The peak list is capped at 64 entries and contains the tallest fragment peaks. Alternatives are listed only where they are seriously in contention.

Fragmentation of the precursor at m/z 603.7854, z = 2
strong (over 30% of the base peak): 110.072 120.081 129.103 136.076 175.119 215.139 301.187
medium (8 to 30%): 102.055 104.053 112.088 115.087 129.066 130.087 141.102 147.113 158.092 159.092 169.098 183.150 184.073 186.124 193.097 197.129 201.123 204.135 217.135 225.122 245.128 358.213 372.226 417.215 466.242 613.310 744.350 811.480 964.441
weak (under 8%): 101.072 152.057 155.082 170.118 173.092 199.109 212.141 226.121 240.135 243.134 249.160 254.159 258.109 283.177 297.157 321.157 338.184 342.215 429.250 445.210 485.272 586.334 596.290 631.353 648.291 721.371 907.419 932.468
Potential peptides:
1. EIGYMFGAYR, probability 0.99
Modifications: none
Formula: C56H79N13O15S
Mass error: +1.9 ppm
Cleavages seen: 7 of 9
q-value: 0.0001
From protein: NADP-specific glutamate dehydrogenase (gdh, P00369)
Protein positions: 161-170
Protein's organism: Neurospora crassa
Neutral mass: 1205.556 Da
Residues the ladder does not order: E1-I2, G7-A8
Identified fragments:
* 136.076 = immonium Y
* 215.139 = a2
* 175.119 = y1
* 120.081 = immonium F
* 613.310 = y5
* 964.441 = y8
* 744.350 = y6
* 466.242 = y4
* 225.122 = b2-H2O
* 158.092 = y1-NH3
* 129.066 = internal GA
* 104.053 = immonium M
* 102.055 = a1
* 112.088 = immonium R-NH3
* 321.157 = y2-NH3
* 101.072 = internal GA-CO
* 243.134 = b2
* 445.210 = b4-H2O
* 596.290 = y5-NH3
* 338.184 = y2
* 907.419 = y7

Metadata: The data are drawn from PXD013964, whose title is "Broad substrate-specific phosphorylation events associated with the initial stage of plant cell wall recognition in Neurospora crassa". The sample was obtained from Neurospora crassa. Protein digestion was performed with trypsin. The spectra were recorded on Q Exactive.